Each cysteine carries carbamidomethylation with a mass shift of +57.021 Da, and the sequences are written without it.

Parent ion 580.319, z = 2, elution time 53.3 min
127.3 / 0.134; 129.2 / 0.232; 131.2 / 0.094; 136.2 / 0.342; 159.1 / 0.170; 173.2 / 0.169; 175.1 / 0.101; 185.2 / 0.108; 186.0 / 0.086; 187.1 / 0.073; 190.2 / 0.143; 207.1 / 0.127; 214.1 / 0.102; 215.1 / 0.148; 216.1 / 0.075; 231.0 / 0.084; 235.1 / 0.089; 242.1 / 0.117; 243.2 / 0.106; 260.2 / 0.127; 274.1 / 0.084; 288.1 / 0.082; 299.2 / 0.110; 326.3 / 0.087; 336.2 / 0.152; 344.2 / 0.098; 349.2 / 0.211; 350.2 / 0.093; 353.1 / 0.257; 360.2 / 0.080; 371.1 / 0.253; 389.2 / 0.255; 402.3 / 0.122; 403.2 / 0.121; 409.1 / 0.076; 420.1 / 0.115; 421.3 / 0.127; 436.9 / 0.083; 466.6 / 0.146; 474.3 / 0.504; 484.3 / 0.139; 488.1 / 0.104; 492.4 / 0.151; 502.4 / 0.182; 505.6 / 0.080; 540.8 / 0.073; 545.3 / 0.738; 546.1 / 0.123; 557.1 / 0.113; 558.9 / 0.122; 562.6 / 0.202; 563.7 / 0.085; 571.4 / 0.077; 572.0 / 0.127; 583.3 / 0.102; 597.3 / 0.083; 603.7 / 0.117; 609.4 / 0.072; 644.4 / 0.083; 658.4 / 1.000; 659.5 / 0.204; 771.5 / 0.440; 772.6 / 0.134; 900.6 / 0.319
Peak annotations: 175.1 (y1+) | 403.2 (y3+) | 474.3 (y4+) | 545.3 (y5+) | 658.4 (y6+) | 771.5 (y7+) | 900.6 (y8+) | 159.1 (b2+) | 260.2 (b3+) | 389.2 (b4+) | 502.4 (b5+) | 242.1 (b3-H2O+) | 484.3 (b5-H2O+) | 597.3 (b6-H2O+) | 131.2 (a2+) | 571.4 (p-H2O++) | 546.1 (y5+ isotope) | 659.5 (y6+ isotope) | 772.6 (y7+ isotope)
Putative peptide: TGTEILAAVER
Estimated confidence: 0.99
PTMs: none; Calculated mass: 1158.6245 Da; Bonds covered: 8 of 10; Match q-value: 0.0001; From protein: Ribonuclease D (rnd, A0A2N9AQ72); Protein positions: 272-282; Taxon: Methylorubrum extorquens; Measured neutral mass: 1158.623 Da; Residues the ladder does not order: T1-G2, V9-E10

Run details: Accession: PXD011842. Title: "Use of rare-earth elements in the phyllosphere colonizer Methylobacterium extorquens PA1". The origin of the sample is Methylorubrum extorquens PA1. Sample conditions: strain: PA1; material: bacterial cells. The proteins were cleaved with trypsin. Setup: Orbitrap Fusion, HCD. Fragments were measured at unit resolution, so match them within 0.5 m/z.